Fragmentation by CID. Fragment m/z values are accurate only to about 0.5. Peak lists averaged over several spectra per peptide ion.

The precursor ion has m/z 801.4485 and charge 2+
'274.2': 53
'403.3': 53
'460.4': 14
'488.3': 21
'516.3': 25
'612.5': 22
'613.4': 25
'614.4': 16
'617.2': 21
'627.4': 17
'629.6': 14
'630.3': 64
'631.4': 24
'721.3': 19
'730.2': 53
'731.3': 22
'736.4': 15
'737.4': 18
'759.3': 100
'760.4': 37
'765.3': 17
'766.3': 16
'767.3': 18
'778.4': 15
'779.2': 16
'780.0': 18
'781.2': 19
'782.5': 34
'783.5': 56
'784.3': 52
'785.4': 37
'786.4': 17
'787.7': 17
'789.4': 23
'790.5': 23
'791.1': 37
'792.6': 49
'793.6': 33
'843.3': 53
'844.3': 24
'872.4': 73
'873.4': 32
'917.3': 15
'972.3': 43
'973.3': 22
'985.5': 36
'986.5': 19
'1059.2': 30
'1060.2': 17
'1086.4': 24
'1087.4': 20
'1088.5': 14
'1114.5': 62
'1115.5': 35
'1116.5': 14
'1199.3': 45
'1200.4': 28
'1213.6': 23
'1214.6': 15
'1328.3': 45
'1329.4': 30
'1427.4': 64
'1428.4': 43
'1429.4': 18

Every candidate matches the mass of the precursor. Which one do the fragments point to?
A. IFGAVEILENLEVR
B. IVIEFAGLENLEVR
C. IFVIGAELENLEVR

Option A, IFGAVEILENLEVR. In terms of matched b and y ions, the counts are 18 for A, 13 for B and 13 for C.

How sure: confident
Fragment matches:
274.2 → y2
403.3 → y3
488.3 → b5
516.3 → y4
617.2 → b6
630.3 → y5
631.4 → y5 isotope
730.2 → b7
731.3 → b7 isotope
759.3 → y6
760.4 → y6 isotope
792.6 → parent-H2O^2
843.3 → b8
844.3 → b8 isotope
872.4 → y7
873.4 → y7 isotope
972.3 → b9
973.3 → b9 isotope
985.5 → y8
986.5 → y8 isotope
1086.4 → b10
1087.4 → b10 isotope
1114.5 → y9
1115.5 → y9 isotope
1213.6 → y10
1214.6 → y10 isotope